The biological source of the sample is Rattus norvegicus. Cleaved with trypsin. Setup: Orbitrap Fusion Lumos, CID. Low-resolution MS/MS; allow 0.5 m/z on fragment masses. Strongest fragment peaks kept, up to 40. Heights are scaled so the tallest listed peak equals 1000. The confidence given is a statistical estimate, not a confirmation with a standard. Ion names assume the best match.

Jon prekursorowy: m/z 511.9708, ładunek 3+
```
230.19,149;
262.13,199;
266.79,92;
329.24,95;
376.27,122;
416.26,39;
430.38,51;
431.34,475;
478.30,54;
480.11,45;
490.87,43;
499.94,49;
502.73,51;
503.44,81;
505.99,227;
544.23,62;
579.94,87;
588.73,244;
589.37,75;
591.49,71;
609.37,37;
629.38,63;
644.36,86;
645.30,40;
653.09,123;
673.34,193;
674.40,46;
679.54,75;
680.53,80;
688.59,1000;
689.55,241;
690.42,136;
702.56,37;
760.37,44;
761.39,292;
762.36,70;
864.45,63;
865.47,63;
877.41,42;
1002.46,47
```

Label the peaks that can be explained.
y1 376.27
y2^2+ 266.79
y5^2+ 431.34
y8^2+ 609.37
b2 416.26
b3 544.23
b4 673.34
b5 760.37
b7 1002.46
b8^2+ 579.94
y3-NH3 644.36
parent-H2O^3+ 505.99
y3-NH3 M+1 645.30
b4 M+1 674.40

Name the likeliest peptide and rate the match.
(tmt)-SVQESLERK(tmt) - 0.99

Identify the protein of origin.
Glutamate dehydrogenase 1, mitochondrial (Glud1, P10860), residues 469 to 477.

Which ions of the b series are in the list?
b2, b3, b4, b5, b7 and b8.

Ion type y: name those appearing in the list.
y1, y2, y5 and y8.

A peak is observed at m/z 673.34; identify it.
The ion b4 gives the peak at m/z 673.34; it corresponds to the first 4 residues (SVQE), charge 1+.